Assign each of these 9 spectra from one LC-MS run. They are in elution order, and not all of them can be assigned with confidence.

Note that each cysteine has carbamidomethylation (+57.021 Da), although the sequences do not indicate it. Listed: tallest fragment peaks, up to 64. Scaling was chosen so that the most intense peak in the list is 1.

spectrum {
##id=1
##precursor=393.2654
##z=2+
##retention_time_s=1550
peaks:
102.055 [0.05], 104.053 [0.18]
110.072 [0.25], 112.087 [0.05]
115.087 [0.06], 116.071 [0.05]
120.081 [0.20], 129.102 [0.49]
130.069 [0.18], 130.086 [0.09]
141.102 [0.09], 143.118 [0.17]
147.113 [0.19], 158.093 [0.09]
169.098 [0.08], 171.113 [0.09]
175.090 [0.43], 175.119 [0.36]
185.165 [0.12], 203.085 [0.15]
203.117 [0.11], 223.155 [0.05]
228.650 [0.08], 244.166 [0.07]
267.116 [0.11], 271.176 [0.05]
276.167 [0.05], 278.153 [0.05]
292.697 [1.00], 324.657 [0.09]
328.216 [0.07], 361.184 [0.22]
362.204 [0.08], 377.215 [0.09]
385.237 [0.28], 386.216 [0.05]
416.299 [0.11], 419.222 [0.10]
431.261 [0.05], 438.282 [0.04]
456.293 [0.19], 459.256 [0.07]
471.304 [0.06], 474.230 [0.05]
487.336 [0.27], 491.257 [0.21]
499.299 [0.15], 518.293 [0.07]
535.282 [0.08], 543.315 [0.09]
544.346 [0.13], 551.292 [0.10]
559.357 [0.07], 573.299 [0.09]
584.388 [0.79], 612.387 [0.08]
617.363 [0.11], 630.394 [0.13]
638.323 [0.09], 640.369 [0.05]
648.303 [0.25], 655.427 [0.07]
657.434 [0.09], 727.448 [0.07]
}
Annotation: 147.113 = y1, 431.261 = y5, 544.346 = y6, 657.434 = y7, 129.102 = y1-H2O, 130.086 = y1-NH3, 271.176 = y3-H2O
Best match: KLLAAAAK
Probability: 0.85
Calculated monoisotopic mass: 784.5171 Da
Precursor mass error: -1.1 ppm
Explained intensity: 12%
Bonds covered: 4 of 7
Order taken from the database: none

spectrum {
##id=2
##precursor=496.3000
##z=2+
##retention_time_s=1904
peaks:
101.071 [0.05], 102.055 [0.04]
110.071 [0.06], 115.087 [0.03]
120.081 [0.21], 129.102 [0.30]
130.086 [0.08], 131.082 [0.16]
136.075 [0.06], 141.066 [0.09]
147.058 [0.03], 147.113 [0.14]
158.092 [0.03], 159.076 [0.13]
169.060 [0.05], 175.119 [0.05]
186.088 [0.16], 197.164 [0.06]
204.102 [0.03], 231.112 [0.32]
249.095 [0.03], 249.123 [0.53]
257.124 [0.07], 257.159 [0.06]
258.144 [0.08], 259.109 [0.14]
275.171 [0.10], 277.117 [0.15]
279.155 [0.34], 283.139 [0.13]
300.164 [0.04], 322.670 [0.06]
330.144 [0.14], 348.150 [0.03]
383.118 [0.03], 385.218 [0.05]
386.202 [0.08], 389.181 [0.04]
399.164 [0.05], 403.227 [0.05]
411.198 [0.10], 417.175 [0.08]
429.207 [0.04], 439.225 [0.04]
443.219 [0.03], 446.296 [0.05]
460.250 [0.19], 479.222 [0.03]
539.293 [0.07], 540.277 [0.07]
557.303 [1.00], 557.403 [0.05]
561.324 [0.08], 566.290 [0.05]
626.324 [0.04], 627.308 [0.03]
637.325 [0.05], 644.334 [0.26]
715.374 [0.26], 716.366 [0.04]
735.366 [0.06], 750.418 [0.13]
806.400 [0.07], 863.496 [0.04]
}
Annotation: 147.113 = y1, 275.171 = y2, 403.227 = y3, 566.290 = y4, 637.325 = y5, 750.418 = y6, 863.496 = y7, 129.102 = y1-H2O, 130.086 = y1-NH3, 257.159 = y2-H2O, 258.144 = y2-NH3, 385.218 = y3-H2O, 386.202 = y3-NH3, 101.071 = imm Q, 136.075 = imm Y
Best match: KIIAYQQK
Probability: 0.90
Calculated monoisotopic mass: 990.5862 Da
Precursor mass error: -0.8 ppm
Explained intensity: 19%
Bonds covered: 7 of 7
Order taken from the database: none
Probable co-eluting peptide: EFASPGQQK, 2+, precursor 496.25. Ions: 277.117 = b2, 460.250 = y4, 557.303 = y5, 644.334 = y6, 715.374 = y7

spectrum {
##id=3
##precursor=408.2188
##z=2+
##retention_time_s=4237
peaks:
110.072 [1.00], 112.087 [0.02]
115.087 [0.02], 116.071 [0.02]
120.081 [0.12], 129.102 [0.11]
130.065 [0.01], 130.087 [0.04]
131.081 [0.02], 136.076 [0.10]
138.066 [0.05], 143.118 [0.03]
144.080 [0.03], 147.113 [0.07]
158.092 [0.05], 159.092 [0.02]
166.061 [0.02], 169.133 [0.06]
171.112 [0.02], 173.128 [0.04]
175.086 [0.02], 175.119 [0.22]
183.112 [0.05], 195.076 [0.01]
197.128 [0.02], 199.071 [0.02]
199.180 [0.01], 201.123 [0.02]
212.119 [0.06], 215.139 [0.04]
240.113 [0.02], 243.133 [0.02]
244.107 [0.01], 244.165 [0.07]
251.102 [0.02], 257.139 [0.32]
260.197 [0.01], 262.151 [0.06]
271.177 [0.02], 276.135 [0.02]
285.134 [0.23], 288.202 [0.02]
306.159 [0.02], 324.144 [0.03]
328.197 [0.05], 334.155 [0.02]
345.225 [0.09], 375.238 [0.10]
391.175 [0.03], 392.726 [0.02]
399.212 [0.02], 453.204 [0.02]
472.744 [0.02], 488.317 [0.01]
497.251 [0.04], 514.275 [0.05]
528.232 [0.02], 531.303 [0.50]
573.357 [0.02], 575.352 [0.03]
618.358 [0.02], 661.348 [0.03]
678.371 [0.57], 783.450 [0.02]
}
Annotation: 175.119 = y1, 262.151 = y2, 375.238 = y3, 488.317 = y4, 575.352 = y5, 158.092 = y1-NH3, 399.212 = precursor-H2O^2, 112.087 = imm R-NH3
Best match: (-17.03)-QESLLSR
Probability: 0.80

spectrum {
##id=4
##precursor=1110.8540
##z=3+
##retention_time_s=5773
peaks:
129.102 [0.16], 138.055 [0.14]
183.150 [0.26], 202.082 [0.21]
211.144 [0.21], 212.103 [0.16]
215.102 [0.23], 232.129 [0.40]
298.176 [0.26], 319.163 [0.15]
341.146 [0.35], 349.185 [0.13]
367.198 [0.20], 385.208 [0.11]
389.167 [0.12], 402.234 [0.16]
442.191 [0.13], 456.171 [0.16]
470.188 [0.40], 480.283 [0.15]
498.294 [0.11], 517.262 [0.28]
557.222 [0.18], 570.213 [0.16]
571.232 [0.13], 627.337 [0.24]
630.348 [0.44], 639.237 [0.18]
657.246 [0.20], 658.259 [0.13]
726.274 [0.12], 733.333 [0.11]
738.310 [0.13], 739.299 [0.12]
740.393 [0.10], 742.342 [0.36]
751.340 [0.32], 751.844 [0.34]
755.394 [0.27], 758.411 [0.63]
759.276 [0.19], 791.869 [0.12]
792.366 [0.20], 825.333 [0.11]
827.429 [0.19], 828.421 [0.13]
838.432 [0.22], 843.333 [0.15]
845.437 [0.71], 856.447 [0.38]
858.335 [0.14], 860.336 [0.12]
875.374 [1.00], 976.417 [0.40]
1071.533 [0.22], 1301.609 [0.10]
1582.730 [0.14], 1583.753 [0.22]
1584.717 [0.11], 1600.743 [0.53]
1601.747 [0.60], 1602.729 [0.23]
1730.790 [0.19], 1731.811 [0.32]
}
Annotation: 232.129 = y2, 319.163 = y3, 875.374 = y8, 976.417 = y9, 402.234 = b4, 517.262 = b5, 630.348 = b6, 758.411 = b7, 845.437 = b8, 1071.533 = b10, 751.340 = b15^2, 1600.743 = b16, 215.102 = y2-NH3, 389.167 = y4-NH3, 385.208 = b4-NH3, 740.393 = b7-H2O, 827.429 = b8-H2O, 742.342 = b15-H2O^2, 1582.730 = b16-H2O, 791.869 = b16-H2O^2, 792.366 = b16-NH3^2, 183.150 = int. PL-CO, 202.082 = int. NS, 211.144 = int. PL, 212.103 = int. PN, 298.176 = int. PLS, 341.146 = int. PNE, 442.191 = int. QSPE, 456.171 = int. PEGGD, 470.188 = int. PNEE, 498.294 = int. PLSSI, 557.222 = int. PNEES, 570.213 = int. PEGGDN, 627.337 = int. PLSSIE, 751.844 = b15^2+i, 1601.747 = b16+i
Best match: KSSVDIQSPEGGDNSVPLSSIEQTPNEESSNV
Probability: 0.90
Calculated monoisotopic mass: 3329.5383 Da
Precursor mass error: +0.6 ppm
Explained intensity: 69%
Bonds covered: 12 of 31
Order taken from the database: K1-V4, P9-E10, G11-S15, P17-Q23, P25-S29, N31-V32

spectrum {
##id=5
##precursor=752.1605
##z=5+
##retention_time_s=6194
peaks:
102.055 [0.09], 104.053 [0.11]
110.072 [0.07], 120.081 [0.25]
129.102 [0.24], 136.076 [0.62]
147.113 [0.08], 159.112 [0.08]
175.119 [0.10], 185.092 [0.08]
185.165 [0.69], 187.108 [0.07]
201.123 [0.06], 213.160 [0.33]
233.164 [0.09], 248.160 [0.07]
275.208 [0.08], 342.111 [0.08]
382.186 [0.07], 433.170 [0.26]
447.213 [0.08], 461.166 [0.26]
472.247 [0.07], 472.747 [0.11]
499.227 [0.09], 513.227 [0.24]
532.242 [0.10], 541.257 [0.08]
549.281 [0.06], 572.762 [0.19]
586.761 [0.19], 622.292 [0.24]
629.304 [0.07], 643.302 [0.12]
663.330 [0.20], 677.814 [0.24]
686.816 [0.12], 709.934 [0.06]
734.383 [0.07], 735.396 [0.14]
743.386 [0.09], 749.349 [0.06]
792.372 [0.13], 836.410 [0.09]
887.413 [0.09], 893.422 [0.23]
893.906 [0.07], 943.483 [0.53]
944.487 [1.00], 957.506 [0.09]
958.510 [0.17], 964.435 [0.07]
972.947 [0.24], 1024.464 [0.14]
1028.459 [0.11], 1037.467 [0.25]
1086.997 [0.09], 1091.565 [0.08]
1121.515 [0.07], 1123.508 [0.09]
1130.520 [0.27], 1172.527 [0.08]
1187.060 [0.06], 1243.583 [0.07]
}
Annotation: 147.113 = y1, 275.208 = y2, 663.330 = y6, 792.372 = y7, 893.422 = y8, 447.213 = y8^2, 1024.464 = y9, 893.906 = y16^2, 972.947 = y18^2, 1037.467 = y19^2, 1086.997 = y20^2, 1130.520 = y21^2, 1187.060 = y22^2, 213.160 = b2, 129.102 = y1-H2O, 677.814 = y12-NH3^2, 964.435 = y18-NH3^2, 1028.459 = y19-H2O^2, 1121.515 = y21-H2O^2, 185.165 = a2, 159.112 = int. SV-CO, 185.092 = int. PS, 187.108 = int. SV, 201.123 = int. LS, 549.281 = int. PSGIGH, 102.055 = imm E, 104.053 = imm M, 110.072 = imm H, 120.081 = imm F, 136.076 = imm Y
Best match: VLPSGIGHTTNCFLSVEGTDGDKAYLMTEGSDEKK
Probability: 0.90
Calculated monoisotopic mass: 3755.7659 Da
Precursor mass error: +0.1 ppm
Explained intensity: 49%
Bonds covered: 13 of 34
Order taken from the database: V1-L2, P3-F13, G18-T19, D20-L26, G30-E33

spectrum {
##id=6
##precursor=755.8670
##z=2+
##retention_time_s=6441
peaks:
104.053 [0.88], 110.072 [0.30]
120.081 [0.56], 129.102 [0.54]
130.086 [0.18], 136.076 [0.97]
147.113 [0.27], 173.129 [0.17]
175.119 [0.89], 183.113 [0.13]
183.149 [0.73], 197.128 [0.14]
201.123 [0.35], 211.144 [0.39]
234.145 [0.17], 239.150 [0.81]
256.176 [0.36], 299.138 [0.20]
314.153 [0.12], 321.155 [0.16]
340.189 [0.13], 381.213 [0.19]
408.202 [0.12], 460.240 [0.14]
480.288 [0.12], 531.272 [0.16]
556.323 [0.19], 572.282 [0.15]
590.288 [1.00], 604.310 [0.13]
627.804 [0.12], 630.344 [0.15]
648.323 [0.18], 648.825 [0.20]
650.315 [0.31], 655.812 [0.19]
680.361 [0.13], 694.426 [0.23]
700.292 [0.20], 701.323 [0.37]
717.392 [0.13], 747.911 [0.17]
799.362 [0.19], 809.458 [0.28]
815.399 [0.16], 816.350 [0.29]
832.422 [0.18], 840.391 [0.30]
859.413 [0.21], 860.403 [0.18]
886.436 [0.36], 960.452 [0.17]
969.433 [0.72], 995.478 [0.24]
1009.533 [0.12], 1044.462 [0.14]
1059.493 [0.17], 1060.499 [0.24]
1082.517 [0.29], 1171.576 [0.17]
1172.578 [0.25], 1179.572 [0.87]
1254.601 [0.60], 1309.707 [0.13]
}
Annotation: 147.113 = y1, 234.145 = y2, 381.213 = y3, 680.361 = y6, 840.391 = y7, 969.433 = y8, 1082.517 = y9, 1179.572 = y10, 590.288 = y10^2, 655.812 = y11^2, 201.123 = b2, 129.102 = y1-H2O, 130.086 = y1-NH3, 183.113 = b2-H2O, 314.153 = b3-H2O, 173.129 = a2, 340.189 = int. PIE, 700.292 = int. PIECAE, 104.053 = imm M, 120.081 = imm F
Best match: LSMPIECAEVFSK
Probability: 0.99
Calculated monoisotopic mass: 1509.7207 Da
Precursor mass error: -0.9 ppm
Explained intensity: 38%
Bonds covered: 9 of 12
Order taken from the database: L1-S2, A8-V10
Probable co-eluting peptide: RGTGGVDTAAVADVYDISNIDR, 3+, precursor 755.71. Ions: 175.119 = y1, 717.392 = y6, 815.399 = b9, 832.422 = y7, 886.436 = b10, 995.478 = y8, 1171.576 = b13

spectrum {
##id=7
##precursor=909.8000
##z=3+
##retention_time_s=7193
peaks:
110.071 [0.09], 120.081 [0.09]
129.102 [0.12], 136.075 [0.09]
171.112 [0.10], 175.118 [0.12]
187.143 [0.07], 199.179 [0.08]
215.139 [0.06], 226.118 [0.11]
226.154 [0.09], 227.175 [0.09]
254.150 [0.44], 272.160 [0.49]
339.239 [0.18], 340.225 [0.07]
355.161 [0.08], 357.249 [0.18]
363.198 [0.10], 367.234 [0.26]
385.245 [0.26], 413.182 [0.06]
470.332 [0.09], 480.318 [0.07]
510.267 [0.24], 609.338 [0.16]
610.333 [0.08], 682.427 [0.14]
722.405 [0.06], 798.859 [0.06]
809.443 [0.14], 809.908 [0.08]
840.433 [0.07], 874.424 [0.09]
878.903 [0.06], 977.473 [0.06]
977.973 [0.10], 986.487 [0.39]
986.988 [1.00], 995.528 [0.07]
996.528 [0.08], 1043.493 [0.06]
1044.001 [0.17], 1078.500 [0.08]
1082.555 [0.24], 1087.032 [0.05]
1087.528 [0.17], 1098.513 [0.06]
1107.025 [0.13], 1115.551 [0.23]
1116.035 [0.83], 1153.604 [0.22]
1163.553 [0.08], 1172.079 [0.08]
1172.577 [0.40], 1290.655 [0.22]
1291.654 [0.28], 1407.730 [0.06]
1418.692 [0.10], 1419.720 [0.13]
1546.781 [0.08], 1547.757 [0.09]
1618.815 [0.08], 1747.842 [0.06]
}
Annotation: 175.118 = y1, 363.198 = y3, 510.267 = y4, 609.338 = y5, 809.443 = y7, 995.528 = y8, 1082.555 = y9, 1153.604 = y10, 1290.655 = y11, 1546.781 = y13, 986.487 = y17^2, 1043.493 = y18^2, 1087.032 = y19^2, 1115.551 = y20^2, 1172.079 = y21^2, 171.112 = b2, 272.160 = b3, 385.245 = b4, 977.473 = y17-H2O^2, 977.973 = y17-NH3^2, 1078.500 = y19-NH3^2, 1107.025 = y20-NH3^2, 1163.553 = y21-NH3^2, 254.150 = b3-H2O, 367.234 = b4-H2O, 480.318 = b5-H2O, 1291.654 = b13-H2O, 1419.720 = b14-H2O, 357.249 = a4, 187.143 = int. TL-CO, 199.179 = int. LL-CO, 215.139 = int. TL, 226.118 = int. PQ, 227.175 = int. LL, 355.161 = int. PQE, 110.071 = imm H, 120.081 = imm F, 996.528 = y8+i
Best match: LGTLLGSNPQEAQQHASWSIVFTSR
Probability: 0.99
Calculated monoisotopic mass: 2726.3776 Da
Precursor mass error: +0.2 ppm
Explained intensity: 57%
Bonds covered: 17 of 24
Order taken from the database: L1-G2, P9-A12, S19-I20, T23-S24

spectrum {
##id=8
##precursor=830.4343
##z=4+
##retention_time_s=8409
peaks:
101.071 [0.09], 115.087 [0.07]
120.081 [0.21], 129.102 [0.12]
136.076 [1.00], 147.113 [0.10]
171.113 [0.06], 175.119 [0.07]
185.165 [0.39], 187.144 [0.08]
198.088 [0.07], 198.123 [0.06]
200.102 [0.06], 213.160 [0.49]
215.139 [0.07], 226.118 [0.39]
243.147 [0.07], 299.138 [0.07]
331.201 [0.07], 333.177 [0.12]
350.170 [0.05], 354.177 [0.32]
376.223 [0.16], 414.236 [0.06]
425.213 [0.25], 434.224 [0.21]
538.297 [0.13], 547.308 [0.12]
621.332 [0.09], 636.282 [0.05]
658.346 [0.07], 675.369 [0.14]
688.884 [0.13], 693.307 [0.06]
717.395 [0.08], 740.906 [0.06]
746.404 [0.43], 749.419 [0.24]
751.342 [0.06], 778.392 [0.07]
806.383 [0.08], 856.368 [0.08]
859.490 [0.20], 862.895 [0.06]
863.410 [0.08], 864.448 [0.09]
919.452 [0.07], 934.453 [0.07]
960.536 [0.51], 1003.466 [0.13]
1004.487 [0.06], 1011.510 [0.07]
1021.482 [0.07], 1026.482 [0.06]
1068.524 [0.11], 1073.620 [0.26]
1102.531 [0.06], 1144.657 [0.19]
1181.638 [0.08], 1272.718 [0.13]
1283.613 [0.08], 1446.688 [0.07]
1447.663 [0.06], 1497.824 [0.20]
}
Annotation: 147.113 = y1, 333.177 = y3, 434.224 = y4, 547.308 = y5, 675.369 = y6, 746.404 = y7, 859.490 = y8, 960.536 = y9, 1073.620 = y10, 1144.657 = y11, 1272.718 = y12, 1497.824 = y14, 749.419 = y14^2, 213.160 = b2, 376.223 = b3, 717.395 = b6, 1011.510 = b8, 1068.524 = b9, 129.102 = y1-H2O, 658.346 = y6-NH3, 740.906 = y14-NH3^2, 185.165 = a2, 171.113 = int. GL, 187.144 = int. IT-CO, 198.123 = int. PQ-CO, 200.102 = int. QA, 215.139 = int. IT, 226.118 = int. PQ, 350.170 = int. SVY, 354.177 = int. PQQ, 414.236 = int. QAIT, 425.213 = int. PQQA, 538.297 = int. PQQAI, 636.282 = int. PPFFM(+15.99), 693.307 = int. PPFFM(+15.99)G, 101.071 = imm Q, 120.081 = imm F, 136.076 = imm Y
Best match: LVYPPFFM(+15.99)GLGASVYYPQQAITIAQITGEK
Probability: 0.99
Calculated monoisotopic mass: 3317.7046 Da
Precursor mass error: +1.0 ppm
Explained intensity: 79%
Bonds covered: 17 of 29
Order taken from the database: L1-V2, P4-F6, F7-M8, L10-Y16, P17-Q18, G28-E29

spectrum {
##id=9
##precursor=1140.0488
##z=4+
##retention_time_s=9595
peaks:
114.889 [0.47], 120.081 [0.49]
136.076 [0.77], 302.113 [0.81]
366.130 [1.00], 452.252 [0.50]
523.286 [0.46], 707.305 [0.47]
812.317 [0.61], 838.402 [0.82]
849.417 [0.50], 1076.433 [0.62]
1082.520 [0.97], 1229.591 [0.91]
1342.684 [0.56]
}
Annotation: 452.252 = y4, 523.286 = y5, 838.402 = y7, 1082.520 = y9, 1229.591 = y10, 1342.684 = y11, 366.130 = b3, 812.317 = b7, 1076.433 = b9, 120.081 = imm F, 136.076 = imm Y
Best match: YSDYPDAYTTWNTVSSMGSFISLTAVLIMIFMIWEAFASK
Probability: 0.60

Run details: Sampled organism(s): Mus musculus. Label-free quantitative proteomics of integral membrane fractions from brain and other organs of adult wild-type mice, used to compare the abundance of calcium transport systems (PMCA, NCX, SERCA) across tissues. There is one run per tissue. The sample: genotype: wild type; material: heart; extract: integral membrane fraction (carbonate-extracted); time: adult. Peptides were generated by digestion with trypsin.